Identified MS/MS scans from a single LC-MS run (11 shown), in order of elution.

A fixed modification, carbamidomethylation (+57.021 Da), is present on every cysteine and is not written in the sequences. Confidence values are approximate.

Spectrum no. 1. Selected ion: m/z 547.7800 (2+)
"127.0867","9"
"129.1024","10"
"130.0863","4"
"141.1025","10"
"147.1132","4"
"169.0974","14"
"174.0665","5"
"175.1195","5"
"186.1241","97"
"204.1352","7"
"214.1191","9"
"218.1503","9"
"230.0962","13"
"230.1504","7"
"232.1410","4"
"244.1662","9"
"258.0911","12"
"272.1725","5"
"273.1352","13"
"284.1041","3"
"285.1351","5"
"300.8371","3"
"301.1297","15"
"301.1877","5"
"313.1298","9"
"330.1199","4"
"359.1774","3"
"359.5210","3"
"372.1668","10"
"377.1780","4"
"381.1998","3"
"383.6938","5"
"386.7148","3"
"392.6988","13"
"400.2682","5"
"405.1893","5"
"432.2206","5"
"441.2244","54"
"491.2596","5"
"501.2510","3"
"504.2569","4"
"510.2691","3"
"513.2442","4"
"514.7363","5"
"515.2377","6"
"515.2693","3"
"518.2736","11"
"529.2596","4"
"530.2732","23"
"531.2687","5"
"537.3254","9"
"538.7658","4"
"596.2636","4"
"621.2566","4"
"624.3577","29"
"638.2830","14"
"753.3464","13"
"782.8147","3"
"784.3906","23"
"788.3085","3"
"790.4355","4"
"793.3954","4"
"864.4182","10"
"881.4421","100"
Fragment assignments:
y1+ +K	147.1132
y2+ +P	244.1662
y3+ +R	400.2682
y4+ +H	537.3254
y5+ +S	624.3577
y6+ +C	784.3906
y6++	392.6988
y7+ +P	881.4421
y7++	441.2244
b2+ +NV	214.1191
y1-H2O+	129.1024
y1-NH3+	130.0863
y6-H2O++	383.6938
y7-NH3+	864.4182
y7-H2O++	432.2206
a2+	186.1241
internal PC-CO	230.0962
internal PC	258.0911
internal SHR	381.1998
internal PCSHR	638.2830
Best match: NVPCSHRPK (0.99)
Chemical formula: C45H75N17O13S | Error: +0.3 ppm | Neutral mass: 1093.545 Da

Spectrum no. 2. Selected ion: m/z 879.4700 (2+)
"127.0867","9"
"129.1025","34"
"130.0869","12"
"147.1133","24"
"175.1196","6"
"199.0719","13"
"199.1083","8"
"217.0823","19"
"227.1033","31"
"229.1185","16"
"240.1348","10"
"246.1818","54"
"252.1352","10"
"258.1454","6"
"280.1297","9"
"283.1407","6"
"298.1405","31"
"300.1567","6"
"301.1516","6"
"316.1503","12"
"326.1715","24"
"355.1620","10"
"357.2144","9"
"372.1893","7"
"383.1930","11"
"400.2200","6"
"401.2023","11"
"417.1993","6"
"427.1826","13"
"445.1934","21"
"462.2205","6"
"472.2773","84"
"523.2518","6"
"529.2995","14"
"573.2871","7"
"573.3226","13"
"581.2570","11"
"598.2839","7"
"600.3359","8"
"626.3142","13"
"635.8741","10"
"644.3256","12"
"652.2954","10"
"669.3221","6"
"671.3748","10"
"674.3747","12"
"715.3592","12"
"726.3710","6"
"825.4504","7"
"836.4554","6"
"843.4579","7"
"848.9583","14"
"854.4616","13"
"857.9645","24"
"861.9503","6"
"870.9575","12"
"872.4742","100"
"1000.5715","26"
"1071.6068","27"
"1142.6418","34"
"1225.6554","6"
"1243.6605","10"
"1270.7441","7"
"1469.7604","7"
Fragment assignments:
y1+ +K	147.1133
y2+ +V	246.1818
y4+ +PE	472.2773
y5+ +T	573.3226
y6+ +T	674.3747
y8+ +PT	872.4742
y9+ +K	1000.5715
y10+ +A	1071.6068
y11+ +A	1142.6418
b2+ +ES	217.0823
b3+ +V	316.1503
b4+ +E	445.1934
y1-H2O+	129.1025
y1-NH3+	130.0869
y3-H2O+	357.2144
y8-H2O+	854.4616
b2-H2O+	199.0719
b3-H2O+	298.1405
b4-H2O+	427.1826
b5-H2O+	598.2839
b6-H2O+	669.3221
a4+	417.1993
parent-NH3++	870.9575
internal PT	199.1083
internal PE	227.1033
internal VE	229.1185
internal EK(+43.01)-H2O	283.1407
internal PTT	300.1567
internal EK(+43.01)	301.1516
internal PEV	326.1715
internal EK(+43.01)A	372.1893
internal VEK(+43.01)	400.2200
internal PTTT	401.2023
Best match: ESVEK(+43.01)AAKPTTTPEVK (0.98)
Chemical formula: C75H128N20O28 | Error: +2.7 ppm | Neutral mass: 1756.925 Da

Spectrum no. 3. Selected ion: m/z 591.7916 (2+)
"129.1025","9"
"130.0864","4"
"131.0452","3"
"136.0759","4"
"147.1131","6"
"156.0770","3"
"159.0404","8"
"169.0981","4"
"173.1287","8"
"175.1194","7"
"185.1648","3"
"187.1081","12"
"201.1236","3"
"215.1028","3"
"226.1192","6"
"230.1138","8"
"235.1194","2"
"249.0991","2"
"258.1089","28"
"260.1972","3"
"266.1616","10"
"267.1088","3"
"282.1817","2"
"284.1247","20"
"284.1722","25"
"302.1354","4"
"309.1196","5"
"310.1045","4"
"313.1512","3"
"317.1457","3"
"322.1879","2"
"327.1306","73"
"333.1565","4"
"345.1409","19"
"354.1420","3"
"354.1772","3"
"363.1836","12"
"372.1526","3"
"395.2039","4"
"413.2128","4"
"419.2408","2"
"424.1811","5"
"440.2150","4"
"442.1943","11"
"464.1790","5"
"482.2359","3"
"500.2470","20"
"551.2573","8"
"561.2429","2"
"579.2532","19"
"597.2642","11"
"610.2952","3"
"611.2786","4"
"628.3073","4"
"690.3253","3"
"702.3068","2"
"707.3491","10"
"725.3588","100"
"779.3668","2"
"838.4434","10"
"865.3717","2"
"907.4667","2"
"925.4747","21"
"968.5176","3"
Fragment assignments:
y1+ +K	147.1131
y2+ +H	284.1722
y3+ +E	413.2128
y4+ +S	500.2470
y5+ +Q	628.3073
y6+ +P	725.3588
y6++	363.1836
y7+ +L	838.4434
y8+ +S	925.4747
b1+ +(+43.01)-D	159.0404
b2+ +V	258.1089
b3+ +S	345.1409
y1-H2O+	129.1025
y1-NH3+	130.0864
y2-H2O+	266.1616
y3-H2O+	395.2039
y4-H2O+	482.2359
y5-H2O+	610.2952
y5-NH3+	611.2786
y6-H2O+	707.3491
y6-H2O++	354.1772
y8-H2O+	907.4667
b3-H2O+	327.1306
b4-H2O+	440.2150
a1+	131.0452
a2+	230.1138
a3+	317.1457
internal VS-H2O	169.0981
internal SL-CO	173.1287
internal VS	187.1081
internal SL	201.1236
internal PQ	226.1192
internal EH-H2O	249.0991
internal EH	267.1088
internal PQS	313.1512
internal SEH	354.1420
internal PQSE	442.1943
internal PQSEH	579.2532
Best match: (+43.01)-DVSLPQSEHK (0.99)
Chemical formula: C49H79N15O19 | Error: +0.8 ppm | Neutral mass: 1181.569 Da

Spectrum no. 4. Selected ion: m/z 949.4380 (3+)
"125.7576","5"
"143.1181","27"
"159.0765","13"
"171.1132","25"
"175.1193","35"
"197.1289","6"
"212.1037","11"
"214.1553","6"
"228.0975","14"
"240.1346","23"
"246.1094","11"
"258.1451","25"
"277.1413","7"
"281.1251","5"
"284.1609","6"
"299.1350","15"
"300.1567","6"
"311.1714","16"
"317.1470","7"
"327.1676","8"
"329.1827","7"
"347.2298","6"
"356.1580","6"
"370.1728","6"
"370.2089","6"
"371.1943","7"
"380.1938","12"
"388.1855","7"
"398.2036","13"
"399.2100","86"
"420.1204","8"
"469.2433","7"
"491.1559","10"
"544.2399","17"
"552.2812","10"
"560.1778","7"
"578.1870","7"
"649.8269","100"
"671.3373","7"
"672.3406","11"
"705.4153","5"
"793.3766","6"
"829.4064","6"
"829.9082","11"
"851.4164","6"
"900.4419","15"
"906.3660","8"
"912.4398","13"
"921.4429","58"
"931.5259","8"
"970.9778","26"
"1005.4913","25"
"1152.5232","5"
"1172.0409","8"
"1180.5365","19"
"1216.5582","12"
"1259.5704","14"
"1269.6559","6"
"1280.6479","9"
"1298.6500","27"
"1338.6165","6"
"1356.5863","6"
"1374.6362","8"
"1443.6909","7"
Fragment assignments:
y1+ +R	175.1193
y3+ +SH	399.2100
y7+	851.4164
y9+ +PG	1005.4913
y11+ +HR	1298.6500
y11++	649.8269
y14++ +PFN(+0.98)	829.4064
y16++ +PS	921.4429
y17++ +V	970.9778
y21++	1180.5365
y23++ +SA	1259.5704
y25++ +SA	1338.6165
b2+ +VA	171.1132
b3+ +S	258.1451
b4+ +A	329.1827
b10+	906.3660
y11-H2O+	1280.6479
y16-H2O++	912.4398
b3-H2O+	240.1346
b4-H2O+	311.1714
b5-H2O+	398.2036
b6-H2O+	469.2433
a2+	143.1181
internal AS	159.0765
internal VP	197.1289
internal SAS-H2O	228.0975
internal SAS	246.1094
internal VPS	284.1609
internal ASAS	317.1470
internal GSCD	420.1204
internal PSPFN(+0.98)	544.2399
y14++ isotope	829.9082
Best match: VASASAGSCDVPSPFN(+0.98)HRPGSHLDSHR (0.90)
Chemical formula: C118H180N40O41S | Error: -1.0 ppm | Neutral mass: 2845.292 Da

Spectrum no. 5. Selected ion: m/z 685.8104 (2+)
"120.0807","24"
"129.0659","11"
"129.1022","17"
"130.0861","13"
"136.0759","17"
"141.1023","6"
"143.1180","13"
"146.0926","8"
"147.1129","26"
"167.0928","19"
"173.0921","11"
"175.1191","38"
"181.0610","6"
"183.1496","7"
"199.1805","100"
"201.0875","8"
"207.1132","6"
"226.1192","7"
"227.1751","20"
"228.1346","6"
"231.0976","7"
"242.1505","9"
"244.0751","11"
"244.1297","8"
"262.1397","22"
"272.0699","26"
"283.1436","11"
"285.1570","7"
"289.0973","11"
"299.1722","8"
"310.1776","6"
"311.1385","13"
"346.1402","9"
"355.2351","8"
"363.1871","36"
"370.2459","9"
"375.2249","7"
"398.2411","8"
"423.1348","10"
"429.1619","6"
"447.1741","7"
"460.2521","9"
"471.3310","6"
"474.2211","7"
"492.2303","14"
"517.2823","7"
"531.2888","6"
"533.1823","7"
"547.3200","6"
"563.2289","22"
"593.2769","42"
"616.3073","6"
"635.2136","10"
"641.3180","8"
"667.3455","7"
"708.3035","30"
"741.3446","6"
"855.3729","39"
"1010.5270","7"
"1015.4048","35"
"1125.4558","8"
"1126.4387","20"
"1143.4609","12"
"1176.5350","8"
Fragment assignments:
y1+ +K	147.1129
y2+ +D	262.1397
y3+ +T	363.1871
y4+ +E	492.2303
y5+ +T	593.2769
y6+ +D	708.3035
y7+ +F	855.3729
y8+ +C	1015.4048
y9+ +Q	1143.4609
b2+ +LI	227.1751
b3+ +Q	355.2351
y1-H2O+	129.1022
y1-NH3+	130.0861
y2-H2O+	244.1297
y4-H2O+	474.2211
y6-NH3++	346.1402
y9-H2O+	1125.4558
y9-NH3+	1126.4387
y9-H2O++	563.2289
a2+	199.1805
internal TE	231.0976
internal IQ	242.1505
internal QC	289.0973
internal CFD	423.1348
internal DTET	447.1741
imm F	120.0807
Best match: LIQCFDTETDK at M+1 (0.90)
Chemical formula: C58H92N14O22S | Neutral mass: 1369.606 Da (M+1 peak)

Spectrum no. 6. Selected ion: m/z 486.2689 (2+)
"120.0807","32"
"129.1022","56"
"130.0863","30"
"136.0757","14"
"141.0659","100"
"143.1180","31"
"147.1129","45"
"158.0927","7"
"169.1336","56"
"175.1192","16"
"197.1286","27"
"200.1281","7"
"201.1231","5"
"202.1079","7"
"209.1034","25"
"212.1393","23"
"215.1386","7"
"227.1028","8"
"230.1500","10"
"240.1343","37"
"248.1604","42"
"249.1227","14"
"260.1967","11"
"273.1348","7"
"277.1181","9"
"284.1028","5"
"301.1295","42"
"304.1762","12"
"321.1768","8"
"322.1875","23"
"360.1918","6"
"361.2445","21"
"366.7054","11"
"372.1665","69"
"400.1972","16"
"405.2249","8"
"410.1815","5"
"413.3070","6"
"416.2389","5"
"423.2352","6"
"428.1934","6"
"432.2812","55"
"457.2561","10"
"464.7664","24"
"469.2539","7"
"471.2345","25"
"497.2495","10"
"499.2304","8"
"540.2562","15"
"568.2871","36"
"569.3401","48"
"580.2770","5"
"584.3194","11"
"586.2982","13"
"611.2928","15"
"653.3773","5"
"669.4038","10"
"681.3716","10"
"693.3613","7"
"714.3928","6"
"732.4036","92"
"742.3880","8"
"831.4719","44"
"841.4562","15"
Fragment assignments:
y1+ +K	147.1129
y2+ +T	248.1604
y3+ +I	361.2445
y4+ +A	432.2812
y5+ +H	569.3401
y6+ +Y	732.4036
y6++	366.7054
y7+ +V	831.4719
y7++	416.2389
b1+ +(+43.01)-P	141.0659
b2+ +V	240.1343
b4+ +YH	540.2562
b5+ +A	611.2928
y1-H2O+	129.1022
y1-NH3+	130.0863
y2-H2O+	230.1500
y6-H2O+	714.3928
a2+	212.1393
internal IT-H2O	197.1286
internal HA	209.1034
internal IT	215.1386
internal YH-CO	273.1348
internal YH	301.1295
internal HAI	322.1875
internal YHA	372.1665
internal VYH	400.1972
internal HAIT	423.2352
internal VYHA	471.2345
imm Y	136.0757
Best match: (+43.01)-PVYHAITK (0.99)
Chemical formula: C45H70N12O12 | Error: -0.4 ppm | Neutral mass: 970.523 Da

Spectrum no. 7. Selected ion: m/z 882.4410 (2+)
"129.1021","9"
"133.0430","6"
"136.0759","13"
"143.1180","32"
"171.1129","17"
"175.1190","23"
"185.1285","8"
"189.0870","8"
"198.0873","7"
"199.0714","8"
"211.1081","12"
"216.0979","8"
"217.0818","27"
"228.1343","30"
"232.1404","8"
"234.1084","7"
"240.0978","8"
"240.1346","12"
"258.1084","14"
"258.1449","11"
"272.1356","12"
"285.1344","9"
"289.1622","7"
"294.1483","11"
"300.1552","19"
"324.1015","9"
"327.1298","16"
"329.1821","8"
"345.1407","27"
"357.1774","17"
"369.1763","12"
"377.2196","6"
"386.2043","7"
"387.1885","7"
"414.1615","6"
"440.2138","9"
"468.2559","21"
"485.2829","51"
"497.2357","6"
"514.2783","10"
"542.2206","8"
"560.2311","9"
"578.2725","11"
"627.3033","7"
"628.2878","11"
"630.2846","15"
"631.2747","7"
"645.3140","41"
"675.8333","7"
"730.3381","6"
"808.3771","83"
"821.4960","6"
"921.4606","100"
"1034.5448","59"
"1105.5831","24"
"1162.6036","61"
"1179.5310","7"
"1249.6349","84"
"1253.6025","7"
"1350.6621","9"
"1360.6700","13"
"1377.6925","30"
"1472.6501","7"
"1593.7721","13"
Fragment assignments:
y1+ +R	175.1190
y2+ +N	289.1622
y4+ +PV	485.2829
y5+ +C	645.3140
y6+ +Y	808.3771
y7+ +I	921.4606
y8+ +I	1034.5448
y9+ +A	1105.5831
y10+ +G	1162.6036
y11+ +S	1249.6349
y12+ +Q	1377.6925
y14+ +SE	1593.7721
b2+ +AV	171.1129
b3+ +S	258.1449
b4+ +E	387.1885
b8+	730.3381
y2-NH3+	272.1356
y4-NH3+	468.2559
y5-NH3+	628.2878
y12-NH3+	1360.6700
b3-H2O+	240.1346
b4-H2O+	369.1763
b5-H2O+	497.2357
a2+	143.1180
internal AI	185.1285
internal SE-CO	189.0870
internal QS-H2O	198.0873
internal SE-H2O	199.0714
internal QS	216.0979
internal SE	217.0818
internal EQ-H2O	240.0978
internal EQ	258.1084
internal YC	324.1015
internal SEQ-H2O	327.1298
internal SGAI	329.1821
internal SEQ	345.1407
imm C(cam)	133.0430
imm Y	136.0759
Best match: AVSEQSGAIIYCPVNR (0.99)
Chemical formula: C75H122N22O25S | Error: +0.1 ppm | Neutral mass: 1762.867 Da

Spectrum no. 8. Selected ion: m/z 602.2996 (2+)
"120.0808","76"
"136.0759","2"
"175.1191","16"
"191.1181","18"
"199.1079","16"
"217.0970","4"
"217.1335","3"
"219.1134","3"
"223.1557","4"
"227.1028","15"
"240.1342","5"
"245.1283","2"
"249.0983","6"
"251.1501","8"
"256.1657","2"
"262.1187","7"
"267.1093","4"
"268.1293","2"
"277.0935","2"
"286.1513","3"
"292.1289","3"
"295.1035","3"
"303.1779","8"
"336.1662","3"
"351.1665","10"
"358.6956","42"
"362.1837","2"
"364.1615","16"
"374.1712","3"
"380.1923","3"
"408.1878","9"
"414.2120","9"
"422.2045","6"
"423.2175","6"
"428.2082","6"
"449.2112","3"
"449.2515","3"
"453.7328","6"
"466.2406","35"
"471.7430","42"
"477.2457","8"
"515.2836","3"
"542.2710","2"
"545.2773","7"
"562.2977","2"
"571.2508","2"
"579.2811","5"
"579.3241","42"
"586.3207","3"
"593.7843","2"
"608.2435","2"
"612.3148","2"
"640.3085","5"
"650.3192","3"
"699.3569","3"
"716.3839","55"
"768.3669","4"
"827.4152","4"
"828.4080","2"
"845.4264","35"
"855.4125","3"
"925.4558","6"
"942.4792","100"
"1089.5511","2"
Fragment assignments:
y1+ +R	175.1191
y2+ +Q	303.1779
y3+ +Y	466.2406
y4+ +L	579.3241
y5+ +H	716.3839
y5++	358.6956
y6+ +E	845.4264
y6++	423.2175
y7+ +P	942.4792
y7++	471.7430
y8+ +F	1089.5511
y8++	545.2773
b2+ +(+43.01)-AF	262.1187
y2-NH3+	286.1513
y3-NH3+	449.2112
y4-NH3+	562.2977
y5-NH3+	699.3569
y6-H2O+	827.4152
y6-NH3+	828.4080
y6-H2O++	414.2120
y7-NH3+	925.4558
parent-NH3++	593.7843
internal PE-CO	199.1079
internal FP-CO	217.1335
internal HL-CO	223.1557
internal PE	227.1028
internal FP	245.1283
internal EH-H2O	249.0983
internal HL	251.1501
internal EH	267.1093
internal YQ	292.1289
internal EHL-H2O	362.1837
internal PEH	364.1615
internal FPE	374.1712
internal EHL	380.1923
internal PEHL	477.2457
internal HLYQ	542.2710
internal PEHLY	640.3085
internal PEHLYQ	768.3669
imm F	120.0808
imm Y	136.0759
Best match: (+43.01)-AFPEHLYQR (0.99)
Chemical formula: C55H78N16O15 | Error: +1.2 ppm | Neutral mass: 1202.585 Da

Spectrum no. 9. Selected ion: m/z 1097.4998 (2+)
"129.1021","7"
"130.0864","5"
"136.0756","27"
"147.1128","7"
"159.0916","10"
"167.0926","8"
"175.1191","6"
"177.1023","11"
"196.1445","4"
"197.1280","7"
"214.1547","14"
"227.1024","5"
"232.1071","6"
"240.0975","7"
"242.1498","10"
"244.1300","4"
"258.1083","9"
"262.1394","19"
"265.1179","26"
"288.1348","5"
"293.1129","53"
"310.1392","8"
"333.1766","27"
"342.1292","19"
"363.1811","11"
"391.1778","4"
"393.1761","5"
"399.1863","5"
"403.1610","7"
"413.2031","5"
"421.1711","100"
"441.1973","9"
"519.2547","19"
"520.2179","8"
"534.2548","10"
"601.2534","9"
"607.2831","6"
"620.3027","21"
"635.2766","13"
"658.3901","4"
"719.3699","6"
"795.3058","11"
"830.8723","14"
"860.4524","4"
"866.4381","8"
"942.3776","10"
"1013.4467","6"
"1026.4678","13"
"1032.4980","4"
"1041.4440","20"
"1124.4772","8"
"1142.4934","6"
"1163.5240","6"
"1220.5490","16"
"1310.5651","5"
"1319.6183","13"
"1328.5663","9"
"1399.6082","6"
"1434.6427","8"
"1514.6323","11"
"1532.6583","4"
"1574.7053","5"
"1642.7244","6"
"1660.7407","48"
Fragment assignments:
y1+ +K	147.1128
y2+ +D	262.1394
y3+ +A	333.1766
y4+ +W	519.2547
y5+ +T	620.3027
y6+ +V	719.3699
y7+ +F	866.4381
y8+ +C	1026.4678
y9+ +H	1163.5240
y10+ +G	1220.5490
y11+ +V	1319.6183
y12+ +D	1434.6427
y14+ +PE	1660.7407
y14++	830.8723
b2+ +YE	293.1129
b3+ +Q	421.1711
b4+ +L	534.2548
b11+	1328.5663
b13+ +FV	1574.7053
y1-H2O+	129.1021
y1-NH3+	130.0864
y2-H2O+	244.1300
y14-H2O+	1642.7244
b3-H2O+	403.1610
b9-H2O+	1013.4467
a2+	265.1179
a3+	393.1761
internal QL-CO	214.1547
internal PE	227.1024
internal EQ-H2O	240.0975
internal QL	242.1498
internal EQ	258.1083
internal TW	288.1348
internal PED	342.1292
internal PEDV	441.1973
internal PEDVGH	635.2766
imm Y	136.0756
imm W	159.0916
Best match: YEQLPEDVGHCFVTWADK (0.99)
Chemical formula: C99H140N24O31S | Error: +0.6 ppm | Neutral mass: 2192.985 Da

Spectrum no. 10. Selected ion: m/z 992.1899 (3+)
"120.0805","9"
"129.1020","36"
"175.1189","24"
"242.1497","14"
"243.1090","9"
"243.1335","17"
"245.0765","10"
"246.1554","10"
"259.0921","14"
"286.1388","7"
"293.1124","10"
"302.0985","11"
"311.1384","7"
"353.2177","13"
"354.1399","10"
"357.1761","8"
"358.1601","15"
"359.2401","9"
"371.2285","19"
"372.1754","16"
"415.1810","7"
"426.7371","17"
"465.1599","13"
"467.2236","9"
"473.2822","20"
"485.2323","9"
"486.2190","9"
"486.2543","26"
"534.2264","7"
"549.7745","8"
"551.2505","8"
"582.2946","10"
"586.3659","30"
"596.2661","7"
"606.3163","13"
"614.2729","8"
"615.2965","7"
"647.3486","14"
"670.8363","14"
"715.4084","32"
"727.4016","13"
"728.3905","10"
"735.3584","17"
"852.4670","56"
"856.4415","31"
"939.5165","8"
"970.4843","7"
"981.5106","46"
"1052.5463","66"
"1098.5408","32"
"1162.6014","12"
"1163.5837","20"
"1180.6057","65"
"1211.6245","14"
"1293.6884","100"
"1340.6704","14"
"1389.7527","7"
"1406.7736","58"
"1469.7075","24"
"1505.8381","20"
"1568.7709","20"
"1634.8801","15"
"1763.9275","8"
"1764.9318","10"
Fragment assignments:
y1+ +R	175.1189
y2+ +A	246.1554
y3+ +L	359.2401
y4+ +N	473.2822
y5+ +L	586.3659
y6+ +E	715.4084
y7+ +H	852.4670
y7++	426.7371
y8+ +E	981.5106
y9+ +A	1052.5463
y10+ +Q	1180.6057
y11+ +L	1293.6884
y11++	647.3486
y12+ +I	1406.7736
y13+ +V	1505.8381
y14+ +E	1634.8801
y15+ +E	1763.9275
b3+ +KLE	371.2285
b4+ +D	486.2543
b5+ +Q(+0.98)	615.2965
b7+ +LQ	856.4415
b9+ +GG	970.4843
b10+ +Q	1098.5408
b10++	549.7745
b11+ +L	1211.6245
b11++	606.3163
b12+ +E	1340.6704
b12++	670.8363
b13+ +E	1469.7075
b13++	735.3584
b14+ +V	1568.7709
y10-H2O+	1162.6014
y10-NH3+	1163.5837
y10-NH3++	582.2946
y12-NH3+	1389.7527
b3-H2O+	353.2177
internal LQ	242.1497
internal QGG	243.1090
internal LE	243.1335
internal ED	245.0765
internal EE	259.0921
internal ELN	357.1761
internal LED	358.1601
internal LEE	372.1754
internal DQ(+0.98)LQ	486.2190
y15+ isotope	1764.9318
Best match: KLEDQ(+0.98)LQGGQLEEVILQAEHELNLAR (0.90); KLEDQLQ(+0.98)GGQLEEVILQAEHELNLAR (0.10)
Chemical formula: C128H212N36O45 | Error: +2.4 ppm | Neutral mass: 2973.548 Da

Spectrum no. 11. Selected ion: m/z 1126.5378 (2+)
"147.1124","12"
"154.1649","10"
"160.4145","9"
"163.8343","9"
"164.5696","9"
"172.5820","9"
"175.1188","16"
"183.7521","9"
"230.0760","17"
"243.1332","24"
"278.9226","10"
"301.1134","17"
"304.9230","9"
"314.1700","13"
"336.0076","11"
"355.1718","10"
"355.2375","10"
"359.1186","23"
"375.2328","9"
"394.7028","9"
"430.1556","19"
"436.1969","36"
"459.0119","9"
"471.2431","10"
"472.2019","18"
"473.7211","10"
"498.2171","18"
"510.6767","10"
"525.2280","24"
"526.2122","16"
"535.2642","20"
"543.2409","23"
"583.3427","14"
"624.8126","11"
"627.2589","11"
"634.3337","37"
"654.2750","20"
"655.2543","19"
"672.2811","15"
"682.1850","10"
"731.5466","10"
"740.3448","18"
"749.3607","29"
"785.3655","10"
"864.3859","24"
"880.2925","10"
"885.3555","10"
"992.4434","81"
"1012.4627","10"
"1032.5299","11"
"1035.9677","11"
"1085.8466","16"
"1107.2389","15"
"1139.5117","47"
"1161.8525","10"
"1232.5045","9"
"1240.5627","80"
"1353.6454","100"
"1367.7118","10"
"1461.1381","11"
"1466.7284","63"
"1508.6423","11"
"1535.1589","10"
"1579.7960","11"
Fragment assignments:
y1+ +R	175.1188
y3+ +CT	436.1969
y4+ +V	535.2642
y5+ +V	634.3337
y6+ +D	749.3607
y7+ +D	864.3859
y9+ +GA	992.4434
y10+ +F	1139.5117
y11+ +T	1240.5627
y12+ +L	1353.6454
y13+ +I	1466.7284
b2+ +EL	243.1332
b3+ +A	314.1700
b5+ +ND	543.2409
b6+ +E	672.2811
b7+ +L	785.3655
b5-H2O+	525.2280
b5-NH3+	526.2122
b6-H2O+	654.2750
b6-NH3+	655.2543
internal ND	230.0760
internal AND	301.1134
internal NDE	359.1186
internal ANDE	430.1556
internal DELI	471.2431
internal NDEL	472.2019
Best match: ELANDELILTFGADDVVCTR at M+1 (0.90)
Chemical formula: C96H155N25O35S | Neutral mass: 2251.061 Da (M+1 peak)

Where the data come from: The specimen is from Homo sapiens. The sample: clinical group: histologically normal; time: fetal; material: brain; extract: basic reversed-phase peptide fractionation; method: basic reversed-phase fractionation, LTQ Orbitrap Elite; fraction: 06. Proteolytic enzyme: trypsin. The spectra were recorded with HCD fragmentation.